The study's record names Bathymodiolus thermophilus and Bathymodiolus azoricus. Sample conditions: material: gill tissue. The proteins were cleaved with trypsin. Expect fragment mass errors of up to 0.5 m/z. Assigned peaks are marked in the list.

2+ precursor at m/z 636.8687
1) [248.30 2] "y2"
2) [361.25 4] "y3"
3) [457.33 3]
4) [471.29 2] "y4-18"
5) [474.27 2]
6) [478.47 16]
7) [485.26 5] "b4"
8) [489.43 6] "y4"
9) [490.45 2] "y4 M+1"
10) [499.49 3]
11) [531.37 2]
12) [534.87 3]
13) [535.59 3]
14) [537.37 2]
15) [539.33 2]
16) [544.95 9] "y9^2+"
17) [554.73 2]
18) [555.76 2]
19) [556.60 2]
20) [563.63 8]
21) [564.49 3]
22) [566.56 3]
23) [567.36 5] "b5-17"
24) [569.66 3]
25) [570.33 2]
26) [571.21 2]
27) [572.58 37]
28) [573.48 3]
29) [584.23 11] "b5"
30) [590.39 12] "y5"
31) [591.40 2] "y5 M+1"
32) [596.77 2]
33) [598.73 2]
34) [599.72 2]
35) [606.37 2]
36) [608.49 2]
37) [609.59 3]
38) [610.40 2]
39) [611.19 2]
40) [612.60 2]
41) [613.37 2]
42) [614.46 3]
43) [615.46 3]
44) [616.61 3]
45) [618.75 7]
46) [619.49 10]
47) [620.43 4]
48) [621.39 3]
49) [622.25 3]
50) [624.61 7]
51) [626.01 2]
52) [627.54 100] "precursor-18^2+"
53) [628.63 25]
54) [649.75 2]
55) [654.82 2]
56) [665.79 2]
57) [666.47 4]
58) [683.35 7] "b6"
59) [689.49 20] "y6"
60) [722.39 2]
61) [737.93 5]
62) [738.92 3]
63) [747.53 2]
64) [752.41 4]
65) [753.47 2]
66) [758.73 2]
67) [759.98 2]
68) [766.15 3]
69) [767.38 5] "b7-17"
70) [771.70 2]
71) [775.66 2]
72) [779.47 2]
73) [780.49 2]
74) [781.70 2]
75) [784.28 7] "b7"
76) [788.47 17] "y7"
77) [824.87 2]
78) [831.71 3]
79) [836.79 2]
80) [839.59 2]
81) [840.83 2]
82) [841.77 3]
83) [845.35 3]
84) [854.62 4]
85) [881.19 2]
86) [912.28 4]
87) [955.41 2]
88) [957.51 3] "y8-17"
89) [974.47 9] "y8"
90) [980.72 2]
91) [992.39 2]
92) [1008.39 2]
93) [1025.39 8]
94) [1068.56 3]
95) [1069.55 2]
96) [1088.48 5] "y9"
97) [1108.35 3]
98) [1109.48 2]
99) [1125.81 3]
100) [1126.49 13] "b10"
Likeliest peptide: ALNWVVTQLTK [secure]
Mods: none
Molecular formula: C59H97N15O16
Precursor error: -0.7 ppm
Explained intensity: 45%
Cleavages seen: 9 of 10
Residues the ladder does not order: A1-L2